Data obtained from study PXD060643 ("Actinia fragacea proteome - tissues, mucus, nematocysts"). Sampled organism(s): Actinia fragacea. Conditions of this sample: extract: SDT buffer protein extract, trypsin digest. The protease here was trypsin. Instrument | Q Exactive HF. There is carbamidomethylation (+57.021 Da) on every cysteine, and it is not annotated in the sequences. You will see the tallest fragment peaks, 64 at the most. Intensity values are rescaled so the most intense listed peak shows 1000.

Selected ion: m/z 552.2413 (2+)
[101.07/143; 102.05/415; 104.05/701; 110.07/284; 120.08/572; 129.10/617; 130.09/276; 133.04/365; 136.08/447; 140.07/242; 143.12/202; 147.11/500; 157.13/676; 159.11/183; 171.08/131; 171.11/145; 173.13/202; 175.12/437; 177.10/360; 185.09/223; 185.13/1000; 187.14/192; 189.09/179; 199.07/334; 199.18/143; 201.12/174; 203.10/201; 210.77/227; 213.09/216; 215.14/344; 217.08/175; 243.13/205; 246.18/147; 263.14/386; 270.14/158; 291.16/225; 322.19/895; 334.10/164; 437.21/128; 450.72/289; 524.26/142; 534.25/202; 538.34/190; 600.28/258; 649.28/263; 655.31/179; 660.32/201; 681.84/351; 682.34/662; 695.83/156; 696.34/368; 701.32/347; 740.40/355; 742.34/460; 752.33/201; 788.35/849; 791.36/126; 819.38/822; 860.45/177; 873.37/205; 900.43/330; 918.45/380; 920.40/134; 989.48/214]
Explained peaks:
- 104.05: immonium M
- 129.10: y1-18
- 147.11: y1
- 742.34: y6
- 136.08: immonium Y
- 102.05: a1
- 130.09: y1-17
- 213.09: b2-18
- 873.37: y7
- 203.10: a2
- 655.31: y5
- 246.18: y2
Best match: ETMSMDYVK (0.90)
Modifications: none
Calculated mass: 1102.4675 Da
Mass error: +0.5 ppm
Cleavages seen: 5 of 8
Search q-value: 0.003
Measured neutral mass: 1102.468 Da
Termini: one end was not made by the enzyme
Order not shown by the fragments: E1-T2, M5-Y7